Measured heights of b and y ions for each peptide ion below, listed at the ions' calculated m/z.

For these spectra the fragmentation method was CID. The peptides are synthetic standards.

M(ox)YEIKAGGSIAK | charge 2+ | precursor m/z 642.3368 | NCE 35
BEGIN PEAKS
218.150 0.11 y2;
311.106 0.47 b2;
331.234 0.05 y3;
422.766 0.11 y9++;
440.149 0.79 b3;
475.287 0.11 y5;
487.287 0.11 y10++;
532.309 0.47 y6;
533.766 0.16 b10++;
553.233 0.26 b4;
568.819 0.11 y11++;
569.284 0.11 b11++;
603.346 1.00 y7;
731.441 1.00 y8;
752.365 0.16 b6;
809.386 0.05 b7;
844.525 0.89 y9;
953.440 0.16 b9;
973.568 0.53 y10;
1066.524 0.16 b10;
1136.631 0.05 y11;
1137.561 0.32 b11
END PEAKS

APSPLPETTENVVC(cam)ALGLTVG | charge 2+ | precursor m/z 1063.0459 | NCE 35
BEGIN PEAKS
889.481 0.50 y9;
988.550 1.00 y10;
1335.679 1.00 b13
END PEAKS

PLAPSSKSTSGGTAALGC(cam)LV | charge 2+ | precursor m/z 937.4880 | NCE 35
BEGIN PEAKS
282.181 0.06 b3;
391.201 0.03 y3;
448.222 0.05 y4;
466.266 0.02 b5;
553.298 0.02 b6;
561.307 0.11 y5;
586.301 0.03 b13++;
621.820 0.01 b14++;
632.344 0.08 y6;
657.338 0.04 b15++;
681.393 0.08 b7;
703.381 0.05 y7;
704.859 0.07 y15++;
713.880 0.05 b16++;
742.391 0.05 b17++;
748.375 0.02 y16++;
768.425 0.06 b8;
796.901 1.00 y17++;
804.428 0.10 y8;
822.406 0.13 b18++;
832.420 0.43 y18++;
861.450 0.08 y9;
869.473 0.28 b9;
878.949 0.24 b19++;
888.962 0.02 y19++;
918.471 0.07 y10;
956.505 0.08 b10;
1005.503 0.06 y11;
1013.526 0.05 b11;
1070.548 0.05 b12;
1106.551 0.03 y12;
1171.595 0.10 b13;
1193.583 0.07 y13;
1242.632 0.22 b14;
1313.670 0.36 b15;
1321.678 0.04 y14;
1408.710 0.05 y15;
1426.754 0.35 b16;
1483.775 0.11 b17;
1495.742 0.01 y16;
1592.795 0.26 y17;
1663.832 0.03 y18
END PEAKS

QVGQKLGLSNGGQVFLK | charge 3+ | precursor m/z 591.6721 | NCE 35
BEGIN PEAKS
260.197 0.05 y2;
407.265 0.16 y3;
412.753 0.05 b8++;
431.743 0.16 y8++;
475.259 0.16 y9++;
506.334 0.11 y4;
560.311 0.11 y11++;
616.854 0.11 y12++;
680.901 0.32 y13++;
691.414 0.16 y6;
748.435 0.42 y7;
773.441 1.00 y15++;
813.952 0.11 b16++;
862.478 0.16 y8;
949.510 0.11 y9
END PEAKS

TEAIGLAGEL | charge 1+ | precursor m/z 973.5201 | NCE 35
BEGIN PEAKS
389.203 0.02 y4;
472.240 0.03 b5;
502.287 0.03 y5;
559.309 0.17 y6;
585.324 0.12 b6;
656.361 0.27 b7;
672.393 0.18 y7;
713.383 0.12 b8;
743.430 0.17 y8;
842.425 1.00 b9
END PEAKS

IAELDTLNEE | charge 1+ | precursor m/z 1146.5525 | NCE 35
BEGIN PEAKS
391.146 0.01 y3;
427.255 0.02 b4;
504.230 0.01 y4;
542.282 0.08 b5;
605.278 0.09 y5;
643.330 0.26 b6;
720.305 0.10 y6;
756.414 0.50 b7;
833.389 0.14 y7;
870.457 0.31 b8;
962.431 0.15 y8;
999.499 1.00 b9;
1033.468 0.02 y9
END PEAKS

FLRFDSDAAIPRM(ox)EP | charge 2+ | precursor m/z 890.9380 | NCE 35
BEGIN PEAKS
415.215 0.02 y7++;
417.261 0.03 b3;
548.250 0.02 y4;
564.329 0.06 b4;
645.302 0.21 y5;
679.356 0.80 b5;
682.811 0.02 y12++;
695.367 0.13 b12++;
758.387 0.05 y6;
760.862 0.03 y13++;
766.388 0.04 b6;
768.885 0.07 b13++;
817.404 0.08 y14++;
829.424 0.06 y7;
833.406 0.79 b14++;
881.415 1.00 b7;
900.461 0.40 y8;
952.452 0.04 b8;
1015.488 0.02 y9;
1023.489 0.08 b9;
1102.520 0.43 y10;
1136.573 0.44 b10;
1217.547 0.02 y11;
1364.615 0.04 y12
END PEAKS

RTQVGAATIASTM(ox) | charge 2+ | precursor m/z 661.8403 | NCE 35
BEGIN PEAKS
258.156 0.06 b2;
267.101 0.36 y2;
386.215 0.19 b3;
425.170 0.06 y4;
485.283 0.56 b4;
528.793 0.14 b11++;
538.254 0.08 y5;
542.305 0.33 b5;
579.317 0.19 b12++;
613.342 0.64 b6;
639.302 0.86 y6;
684.379 1.00 b7;
710.339 0.44 y7;
781.376 0.06 y8;
838.398 0.39 y9;
898.510 0.06 b9;
937.466 0.22 y10;
969.548 0.08 b10;
1056.580 0.78 b11;
1065.525 0.06 y11;
1157.627 0.03 b12
END PEAKS

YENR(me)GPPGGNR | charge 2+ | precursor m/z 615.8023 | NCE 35
BEGIN PEAKS
293.113 0.03 b2;
403.205 0.03 y4;
407.156 0.02 b3;
412.728 0.01 y8++;
414.704 0.04 b7++;
469.749 1.00 y9++;
500.258 0.05 y5;
528.747 0.02 b10++;
577.273 0.12 b4;
597.310 0.28 y6;
634.294 0.07 b5;
654.332 0.40 y7;
731.347 0.04 b6;
885.421 0.02 b8;
942.443 0.04 b9;
1056.486 0.09 b10
END PEAKS

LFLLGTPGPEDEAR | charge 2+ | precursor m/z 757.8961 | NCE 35
BEGIN PEAKS
261.160 0.06 b2;
374.244 0.12 b3;
375.199 0.03 y3;
435.701 0.03 y8++;
487.328 0.06 b4;
490.226 0.01 y4;
514.736 0.04 y10++;
544.349 0.04 b5;
571.278 0.05 y11++;
619.268 0.05 y5;
627.820 0.40 y12++;
645.397 0.39 b6;
701.354 0.03 y13++;
716.321 0.02 y6;
742.450 0.04 b7;
773.342 0.14 y7;
870.395 1.00 y8;
971.443 0.12 y9;
1028.464 0.31 y10;
1140.594 0.01 b11;
1141.548 0.08 y11;
1254.632 0.02 y12;
1340.673 0.04 b13
END PEAKS

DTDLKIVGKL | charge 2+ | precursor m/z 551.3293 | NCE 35
BEGIN PEAKS
217.082 0.14 b2;
260.197 0.09 y2;
287.148 0.02 b5++;
317.218 0.28 y3;
329.237 0.04 y6++;
332.109 0.44 b3;
385.779 0.29 y7++;
416.287 0.28 y4;
421.735 0.02 b8++;
443.292 0.23 y8++;
445.193 0.24 b4;
485.782 0.25 b9++;
493.816 1.00 y9++;
529.371 0.36 y5;
573.288 0.10 b5;
657.466 0.48 y6;
686.372 0.30 b6;
770.550 0.35 y7;
785.440 0.69 b7;
842.462 0.30 b8;
885.577 0.31 y8;
970.557 0.11 b9
END PEAKS

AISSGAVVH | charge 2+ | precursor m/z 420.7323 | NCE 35
BEGIN PEAKS
156.077 0.06 y1;
185.128 0.30 b2;
255.145 0.03 y2;
272.160 0.06 b3;
328.672 0.05 y7++;
354.214 0.04 y3;
359.193 0.04 b4;
385.214 0.02 y8++;
482.272 0.12 y5;
487.251 0.03 b6;
569.304 0.09 y6;
586.320 0.01 b7;
656.336 1.00 y7;
685.388 0.03 b8
END PEAKS

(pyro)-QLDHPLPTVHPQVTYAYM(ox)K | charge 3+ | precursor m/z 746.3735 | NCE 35
BEGIN PEAKS
225.123 0.02 b2;
294.148 0.06 y2;
457.212 0.05 y3;
477.209 0.64 b4;
510.247 0.02 y8++;
528.249 0.07 y4;
561.291 0.13 b10++;
574.262 0.04 b5;
609.817 0.02 b11++;
673.846 0.11 b12++;
676.837 0.02 y11++;
687.346 0.29 b6;
691.312 0.06 y5;
727.361 0.03 y12++;
773.904 0.05 b14++;
775.887 0.40 y13++;
784.399 0.02 b7;
792.360 0.17 y6;
832.429 0.14 y14++;
855.436 0.13 b15++;
880.956 1.00 y15++;
885.446 0.03 b8;
891.428 0.83 y7;
949.485 0.04 y16++;
972.486 0.27 b17++;
984.515 0.38 b9;
1006.999 0.01 y17++;
1019.487 0.06 y8;
1046.004 0.27 b18++;
1116.539 0.53 y9;
1121.574 0.74 b10;
1253.598 0.09 y10;
1346.685 0.01 b12;
1550.767 0.02 y13
END PEAKS